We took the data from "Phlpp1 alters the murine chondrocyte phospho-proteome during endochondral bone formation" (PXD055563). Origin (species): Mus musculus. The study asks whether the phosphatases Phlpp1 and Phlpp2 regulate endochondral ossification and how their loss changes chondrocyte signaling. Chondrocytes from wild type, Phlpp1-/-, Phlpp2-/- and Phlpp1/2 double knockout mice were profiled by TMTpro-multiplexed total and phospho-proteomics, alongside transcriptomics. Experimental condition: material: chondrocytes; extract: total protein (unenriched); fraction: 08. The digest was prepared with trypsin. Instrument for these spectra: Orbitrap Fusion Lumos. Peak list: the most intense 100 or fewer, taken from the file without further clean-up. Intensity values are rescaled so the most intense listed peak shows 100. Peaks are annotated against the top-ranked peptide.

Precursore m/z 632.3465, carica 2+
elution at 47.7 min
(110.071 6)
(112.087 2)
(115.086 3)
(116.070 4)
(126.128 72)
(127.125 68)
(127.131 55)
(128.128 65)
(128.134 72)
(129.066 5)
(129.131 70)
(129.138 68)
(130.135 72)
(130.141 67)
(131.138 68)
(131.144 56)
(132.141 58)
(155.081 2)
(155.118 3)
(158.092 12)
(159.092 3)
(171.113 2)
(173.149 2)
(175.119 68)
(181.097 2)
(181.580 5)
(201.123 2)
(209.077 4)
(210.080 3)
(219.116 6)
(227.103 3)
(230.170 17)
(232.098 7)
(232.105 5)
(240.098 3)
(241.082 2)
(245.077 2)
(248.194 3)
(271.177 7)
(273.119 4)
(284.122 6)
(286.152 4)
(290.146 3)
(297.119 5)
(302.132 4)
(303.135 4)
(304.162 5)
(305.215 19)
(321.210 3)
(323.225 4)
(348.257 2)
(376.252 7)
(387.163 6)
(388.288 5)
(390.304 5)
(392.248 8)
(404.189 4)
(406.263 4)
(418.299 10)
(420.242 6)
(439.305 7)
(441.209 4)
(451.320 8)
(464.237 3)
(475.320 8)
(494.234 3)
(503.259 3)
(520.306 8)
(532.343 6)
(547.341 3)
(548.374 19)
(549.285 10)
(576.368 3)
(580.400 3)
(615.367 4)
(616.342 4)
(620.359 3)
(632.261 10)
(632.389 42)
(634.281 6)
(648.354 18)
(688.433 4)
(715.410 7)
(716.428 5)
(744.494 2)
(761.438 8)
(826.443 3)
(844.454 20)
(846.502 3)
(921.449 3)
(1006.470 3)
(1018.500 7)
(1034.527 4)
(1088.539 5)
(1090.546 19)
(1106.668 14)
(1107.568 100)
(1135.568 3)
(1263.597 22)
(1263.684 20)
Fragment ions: 175.119: y1, 290.146: y2, 404.189: y3, 503.259: y4, 616.342: y5, 715.410: y6, 844.454: y7, 420.242: b1, 549.285: b2, 648.354: b3, 761.438: b4, 158.092: y1-NH3, 273.119: y2-NH3, 387.163: y3-NH3, 826.443: y7-H2O, 392.248: a1, 620.359: a3, 1263.684: precursor, 112.087: imm(R-NH3), 305.215: tag ion, 126.128: tag reporter, 127.125: tag reporter, 127.131: tag reporter, 128.128: tag reporter, 128.134: tag reporter, 129.131: tag reporter, 129.138: tag reporter, 130.135: tag reporter, 130.141: tag reporter, 131.138: tag reporter, 131.144: tag reporter, 132.141: tag reporter
Sequence: (tmtpro)-DEVIVNDR 0.99
Formula: C47[13C]7H91N13[15N]2O19
Calculated monoisotopic mass: 1262.6791 Da
Bonds covered: 7 of 7
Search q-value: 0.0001
Neutral mass: 1262.678 Da